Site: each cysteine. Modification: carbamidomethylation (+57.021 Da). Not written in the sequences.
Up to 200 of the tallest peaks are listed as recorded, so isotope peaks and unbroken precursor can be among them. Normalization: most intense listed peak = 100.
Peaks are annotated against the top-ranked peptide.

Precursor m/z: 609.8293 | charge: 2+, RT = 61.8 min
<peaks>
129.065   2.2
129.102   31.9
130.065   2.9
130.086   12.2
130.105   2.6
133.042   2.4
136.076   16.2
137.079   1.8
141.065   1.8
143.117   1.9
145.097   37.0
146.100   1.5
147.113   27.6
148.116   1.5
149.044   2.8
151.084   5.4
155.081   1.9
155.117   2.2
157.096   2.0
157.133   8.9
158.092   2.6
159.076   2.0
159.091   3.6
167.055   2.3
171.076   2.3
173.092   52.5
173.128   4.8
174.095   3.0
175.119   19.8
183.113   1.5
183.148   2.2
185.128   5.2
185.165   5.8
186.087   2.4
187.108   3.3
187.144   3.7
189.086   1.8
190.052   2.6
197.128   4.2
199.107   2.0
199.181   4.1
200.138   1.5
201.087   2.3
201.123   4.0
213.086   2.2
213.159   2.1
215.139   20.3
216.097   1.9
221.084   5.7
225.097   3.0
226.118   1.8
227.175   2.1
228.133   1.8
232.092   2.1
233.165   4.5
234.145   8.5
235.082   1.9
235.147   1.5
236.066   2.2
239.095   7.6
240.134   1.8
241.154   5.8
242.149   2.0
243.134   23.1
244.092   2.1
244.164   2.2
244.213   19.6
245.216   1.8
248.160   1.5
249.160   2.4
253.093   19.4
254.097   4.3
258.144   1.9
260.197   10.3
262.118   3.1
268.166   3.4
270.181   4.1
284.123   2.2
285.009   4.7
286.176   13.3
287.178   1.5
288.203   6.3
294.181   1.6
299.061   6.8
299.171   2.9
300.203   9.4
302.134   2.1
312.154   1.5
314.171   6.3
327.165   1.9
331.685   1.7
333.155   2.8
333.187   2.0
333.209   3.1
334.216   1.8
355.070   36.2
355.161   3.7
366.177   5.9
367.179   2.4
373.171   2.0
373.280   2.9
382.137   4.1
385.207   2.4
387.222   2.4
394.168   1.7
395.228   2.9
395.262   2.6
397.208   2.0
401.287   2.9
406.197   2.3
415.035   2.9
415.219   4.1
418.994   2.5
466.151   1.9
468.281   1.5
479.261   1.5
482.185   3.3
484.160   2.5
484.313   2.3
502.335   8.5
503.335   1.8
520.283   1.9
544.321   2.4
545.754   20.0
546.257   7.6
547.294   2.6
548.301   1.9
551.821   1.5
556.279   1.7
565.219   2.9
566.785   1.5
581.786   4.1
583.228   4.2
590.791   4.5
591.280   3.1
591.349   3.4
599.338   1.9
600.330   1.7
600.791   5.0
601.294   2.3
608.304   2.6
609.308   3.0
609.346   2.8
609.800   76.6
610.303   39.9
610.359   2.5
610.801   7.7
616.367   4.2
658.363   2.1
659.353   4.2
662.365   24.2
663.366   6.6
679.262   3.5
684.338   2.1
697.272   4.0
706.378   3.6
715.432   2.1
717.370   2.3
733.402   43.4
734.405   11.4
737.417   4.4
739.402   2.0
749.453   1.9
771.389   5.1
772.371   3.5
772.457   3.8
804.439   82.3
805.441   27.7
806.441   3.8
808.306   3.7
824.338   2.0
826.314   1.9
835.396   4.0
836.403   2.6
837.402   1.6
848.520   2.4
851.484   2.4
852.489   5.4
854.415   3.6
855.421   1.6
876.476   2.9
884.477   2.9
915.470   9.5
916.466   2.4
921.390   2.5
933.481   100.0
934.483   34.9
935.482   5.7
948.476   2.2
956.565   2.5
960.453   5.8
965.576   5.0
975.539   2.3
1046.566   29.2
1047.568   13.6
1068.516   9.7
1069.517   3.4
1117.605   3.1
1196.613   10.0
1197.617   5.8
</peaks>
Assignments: 175.119 -> y1; 288.203 -> y2; 401.287 -> y3; 502.335 -> y4; 662.365 -> y5; 331.685 -> y5 2+; 733.402 -> y6; 804.439 -> y7; 933.481 -> y8; 1046.566 -> y9; 1117.605 -> y10; 173.092 -> b2; 286.176 -> b3; 415.219 -> b4; 158.092 -> y1-NH3; 915.470 -> y8-H2O; 155.081 -> b2-H2O; 268.166 -> b3-H2O; 397.208 -> b4-H2O; 145.097 -> a2; 387.222 -> a4; 157.133 -> int AI-CO; 185.128 -> int AI; 187.144 -> int TL-CO; 197.128 -> int TL-H2O; 199.181 -> int LL-CO; 201.087 -> int EA; 215.139 -> int TL; 227.175 -> int LL; 243.134 -> int IE; 314.171 -> int AIE; 385.207 -> int AIEA; 133.042 -> imm C(cam); 146.100 -> a2 M+1; 174.095 -> b2 M+1; 287.178 -> b3 M+1; 503.335 -> y4 M+1; 663.366 -> y5 M+1; 734.405 -> y6 M+1; 805.441 -> y7 M+1; 806.441 -> y7 M+2; 916.466 -> y8-H2O M+1; 934.483 -> y8 M+1; 935.482 -> y8 M+2; 1047.568 -> y9 M+1
Possible peptides:
  TAIEAACTLLR (99%)
Modifications: only the fixed ones
Matched intensity: 46%
Bond coverage: 10 of 10
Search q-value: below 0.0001
Organism: Entamoeba histolytica
Precursor neutral mass: 1217.644 Da
Residues whose order the peaks leave open: none

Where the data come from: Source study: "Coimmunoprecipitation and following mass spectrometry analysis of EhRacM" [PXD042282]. The specimen is from Entamoeba histolytica HM-1:IMSS. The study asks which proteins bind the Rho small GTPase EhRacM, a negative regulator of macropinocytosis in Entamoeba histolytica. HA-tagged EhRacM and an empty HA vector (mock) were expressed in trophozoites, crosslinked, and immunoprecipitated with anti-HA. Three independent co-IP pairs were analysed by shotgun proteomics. Recorded for this sample: strain: HM-1:IMSS; material: trophozoites; genotype: HA-EhRacM overexpression; treatment: DSP crosslinking; medium: BIS medium; extract: anti-HA co-immunoprecipitation eluate. Peptides were produced with trypsin as the protease. What were the spectra measured on? Orbitrap Fusion Lumos.